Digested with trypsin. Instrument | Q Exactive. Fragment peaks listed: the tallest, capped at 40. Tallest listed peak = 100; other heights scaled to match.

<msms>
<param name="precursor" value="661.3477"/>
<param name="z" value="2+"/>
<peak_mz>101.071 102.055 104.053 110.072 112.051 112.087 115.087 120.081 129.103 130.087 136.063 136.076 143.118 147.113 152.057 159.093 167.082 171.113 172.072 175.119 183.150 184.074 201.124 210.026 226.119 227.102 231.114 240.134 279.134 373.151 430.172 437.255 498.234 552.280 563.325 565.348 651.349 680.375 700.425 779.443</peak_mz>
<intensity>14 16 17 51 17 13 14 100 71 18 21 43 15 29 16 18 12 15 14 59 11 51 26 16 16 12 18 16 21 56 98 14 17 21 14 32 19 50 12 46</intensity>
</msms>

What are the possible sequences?
(pyro)-QFNGLVDVYRK
How sure: confident

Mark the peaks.
- immonium Q, 101.071
- immonium R-17, 112.087
- immonium F, 120.081
- y1-18, 129.103
- y1-17, 130.087
- immonium Y, 136.076
- int. GL-28, 143.118
- y1, 147.113
- int. GL, 171.113
- int. NG, 172.072
- a2, 231.114
- b3, 373.151
- b4, 430.172
- y4, 565.348
- y5, 680.375
- y6, 779.443

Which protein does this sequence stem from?
ADP,ATP carrier protein (aac, P02723), residues 160 to 170.

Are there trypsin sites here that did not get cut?
1 missed: after R10.